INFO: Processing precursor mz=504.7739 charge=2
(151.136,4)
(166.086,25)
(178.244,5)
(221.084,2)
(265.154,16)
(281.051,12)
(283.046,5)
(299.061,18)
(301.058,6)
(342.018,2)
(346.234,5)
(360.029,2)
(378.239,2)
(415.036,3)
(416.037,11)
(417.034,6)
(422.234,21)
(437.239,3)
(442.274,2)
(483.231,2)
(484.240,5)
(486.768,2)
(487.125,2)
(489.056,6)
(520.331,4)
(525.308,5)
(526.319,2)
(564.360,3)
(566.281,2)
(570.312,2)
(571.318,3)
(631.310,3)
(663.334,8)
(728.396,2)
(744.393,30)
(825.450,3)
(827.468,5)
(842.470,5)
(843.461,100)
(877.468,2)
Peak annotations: 166.086 y(1) +F; 265.154 y(2) +V; 378.239 y(3) +I; 525.308 y(4) +F; 484.240 b(5); 631.310 b(6) +F; 744.393 b(7) +I; 843.461 b(8) +V; 825.450 b(8)-H2O
Sequence: TPADVFIVF - 99%
Modifications: none | Chemical formula: C50H73N9O13 | Precursor mass error: +0.5 ppm | Matched intensity: 55% | Cleavages seen: 4 of 8 | Organism: Homo sapiens | Observed mass: 1007.533 Da | Residues the ladder does not order: T1-V5

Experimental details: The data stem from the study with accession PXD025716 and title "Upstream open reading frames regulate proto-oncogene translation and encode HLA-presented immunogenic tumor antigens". Source organism: Homo sapiens. The sample: material: CD34-enriched hematopoietic progenitor cells from mobilized blood; clinical group: benign (no hematological malignancy); extract: HLA class I peptides (W6/32 immunoaffinity); method: nano-LC-MS/MS, Orbitrap Fusion Lumos, CID, positive. No protease digestion was performed before the peptides were measured. Fragmentation: CID.